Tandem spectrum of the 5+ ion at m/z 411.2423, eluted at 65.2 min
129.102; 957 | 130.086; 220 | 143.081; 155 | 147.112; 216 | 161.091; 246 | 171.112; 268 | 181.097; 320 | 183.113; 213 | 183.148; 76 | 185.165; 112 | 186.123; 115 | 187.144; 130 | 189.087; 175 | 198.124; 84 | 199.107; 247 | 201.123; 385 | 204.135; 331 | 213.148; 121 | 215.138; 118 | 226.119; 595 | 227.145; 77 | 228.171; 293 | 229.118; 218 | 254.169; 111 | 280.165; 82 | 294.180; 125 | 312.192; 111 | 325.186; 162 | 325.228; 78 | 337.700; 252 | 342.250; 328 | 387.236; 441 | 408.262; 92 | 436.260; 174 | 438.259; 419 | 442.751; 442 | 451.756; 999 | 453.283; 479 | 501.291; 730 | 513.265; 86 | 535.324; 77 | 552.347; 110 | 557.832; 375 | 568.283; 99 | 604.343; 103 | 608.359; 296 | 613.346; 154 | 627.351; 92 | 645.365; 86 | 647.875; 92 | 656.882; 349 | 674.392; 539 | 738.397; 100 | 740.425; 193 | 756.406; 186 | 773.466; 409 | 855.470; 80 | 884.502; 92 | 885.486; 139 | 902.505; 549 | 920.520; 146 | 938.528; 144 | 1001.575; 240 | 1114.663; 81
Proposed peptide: KVPQVSTPTLVEVSRNLGK
Conf.: 0.99
Modified residues: none
Share of listed intensity explained: 86%
Backbone bonds with an ion: 14 of 18
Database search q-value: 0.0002
Protein: Albumin (ALB, P02768)
Position in protein: 438-456
Observed mass: 2051.175 Da
Interpreted peaks: 147.112 -> y1 | 204.135 -> y2 | 294.180 -> y5^2+ | 674.392 -> y6 | 337.700 -> y6^2+ | 773.466 -> y7 | 387.236 -> y7^2+ | 902.505 -> y8 | 451.756 -> y8^2+ | 1001.575 -> y9 | 501.291 -> y9^2+ | 1114.663 -> y10 | 557.832 -> y10^2+ | 608.359 -> y11^2+ | 656.882 -> y12^2+ | 438.259 -> y12^3+ | 228.171 -> b2 | 325.228 -> b3 | 453.283 -> b4 | 227.145 -> b4^2+ | 552.347 -> b5 | 740.425 -> b7 | 938.528 -> b9 | 129.102 -> y1-H2O | 130.086 -> y1-NH3 | 186.123 -> y2-H2O | 884.502 -> y8-H2O | 885.486 -> y8-NH3 | 442.751 -> y8-H2O^2+ | 647.875 -> y12-H2O^2+ | 855.470 -> y16-H2O^2+ | 436.260 -> b4-NH3 | 535.324 -> b5-NH3 | 920.520 -> b9-H2O | 161.091 -> internal ST-CO | 171.112 -> internal LG | 181.097 -> internal TP-H2O | 187.144 -> internal TL-CO | 189.087 -> internal ST | 198.124 -> internal PQ-CO | 199.107 -> internal TP | 201.123 -> internal VE-CO | 215.138 -> internal TL | 226.119 -> internal PQ | 229.118 -> internal VE | 312.192 -> internal PTL | 325.186 -> internal VPQ | 513.265 -> internal PQVST

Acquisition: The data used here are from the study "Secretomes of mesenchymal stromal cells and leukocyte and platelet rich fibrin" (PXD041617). The sample under study is from Homo sapiens. Cleavage enzyme: trypsin. Acquired on LTQ Orbitrap Elite with HCD.